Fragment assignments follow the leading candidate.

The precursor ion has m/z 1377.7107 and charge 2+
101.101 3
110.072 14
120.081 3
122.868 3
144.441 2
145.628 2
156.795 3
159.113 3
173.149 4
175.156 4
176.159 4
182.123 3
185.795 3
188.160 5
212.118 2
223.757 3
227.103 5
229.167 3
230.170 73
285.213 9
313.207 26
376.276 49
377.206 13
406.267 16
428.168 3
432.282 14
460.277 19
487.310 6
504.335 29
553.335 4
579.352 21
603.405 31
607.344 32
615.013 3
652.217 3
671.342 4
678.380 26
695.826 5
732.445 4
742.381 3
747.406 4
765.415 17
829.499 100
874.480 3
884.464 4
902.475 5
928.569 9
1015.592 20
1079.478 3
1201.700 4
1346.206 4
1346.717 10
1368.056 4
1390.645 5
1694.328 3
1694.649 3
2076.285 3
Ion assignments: y1 (376.276), y2 (504.335), y3 (603.405), y4 (732.445), y5 (829.499), y6 (928.569), y7 (1015.592), y9 (1201.700), b1 (377.206), b3 (671.342), b4 (742.381), y2-17 (487.310), b2-64 (460.277), b3-64 (607.344), b4-64 (678.380), b5-64 (765.415), b6-64 (902.475), b10-64 (1390.645), internal-PE (227.103), immonium H (110.072), immonium F (120.081), cleaved tag (230.170)
Putative peptide: [TMT6plex]-M[Oxidation]FFASHTEEEVSVSVPEVQK[TMT6plex]
How sure: firm, 99%
Error: +2.9 ppm
Matched intensity: 71%
Bonds covered: 11 of 19
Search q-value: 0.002
Protein match: Titin (Ttn, A2ASS6)
Protein positions: 10133-10152
Species: Mus musculus
Measured neutral mass: 2753.407 Da

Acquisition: The biological source of the sample is Mus musculus. The peptides result from digestion with trypsin. Fragmentation was carried out by HCD, with Q Exactive as the instrument.